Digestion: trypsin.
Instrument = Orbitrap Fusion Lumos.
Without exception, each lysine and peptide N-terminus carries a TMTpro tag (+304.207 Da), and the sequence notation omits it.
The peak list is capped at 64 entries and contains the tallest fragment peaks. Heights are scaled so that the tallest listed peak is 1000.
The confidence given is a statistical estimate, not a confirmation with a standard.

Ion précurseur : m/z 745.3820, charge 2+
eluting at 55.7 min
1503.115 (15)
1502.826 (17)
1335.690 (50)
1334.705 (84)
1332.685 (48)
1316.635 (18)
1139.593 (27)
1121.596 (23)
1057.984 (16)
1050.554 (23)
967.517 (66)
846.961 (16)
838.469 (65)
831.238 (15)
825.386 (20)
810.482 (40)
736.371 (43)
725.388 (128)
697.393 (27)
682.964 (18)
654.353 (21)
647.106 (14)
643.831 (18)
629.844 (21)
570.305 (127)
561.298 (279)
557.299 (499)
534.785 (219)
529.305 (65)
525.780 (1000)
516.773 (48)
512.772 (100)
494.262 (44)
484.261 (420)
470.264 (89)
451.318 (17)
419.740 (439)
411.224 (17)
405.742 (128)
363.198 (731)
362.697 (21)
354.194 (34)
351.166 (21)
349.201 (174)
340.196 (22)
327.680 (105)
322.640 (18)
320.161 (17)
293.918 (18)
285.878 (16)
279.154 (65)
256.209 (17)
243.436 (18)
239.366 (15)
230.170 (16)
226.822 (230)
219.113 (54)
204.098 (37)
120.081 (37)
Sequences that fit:
* DHPAIETAFAN: 0.99
PTMs: only the fixed ones | Formula: C60[13C]7H101N15[15N]2O21 | Theoretical neutral mass: 1488.7533 Da | Precursor error: -2.6 ppm | Bonds covered: 8 of 10 | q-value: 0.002 | Precursor neutral mass: 1488.749 Da | Termini: one end was not made by the enzyme | Order not fixed by the main ion series: D1-H2, A10-N11
What each peak is: F immonium at 120.081, y2 at 204.098, internal-AF at 219.113, internal-TAF at 320.161, y3 at 351.166, internal-PAIE at 411.224, b5++ at 419.740, b6++ at 484.261, b7-H2O++ at 525.780, a2 at 529.305, b7++ at 534.785, b2 at 557.299, b8-H2O++ at 561.298, b8++ at 570.305, b3 at 654.353, a4 at 697.393, b4 at 725.388, parent-H2O++ at 736.371, a5 at 810.482, b5 at 838.469, b6 at 967.517, b7-H2O at 1050.554, b8-H2O at 1121.596, b8 at 1139.593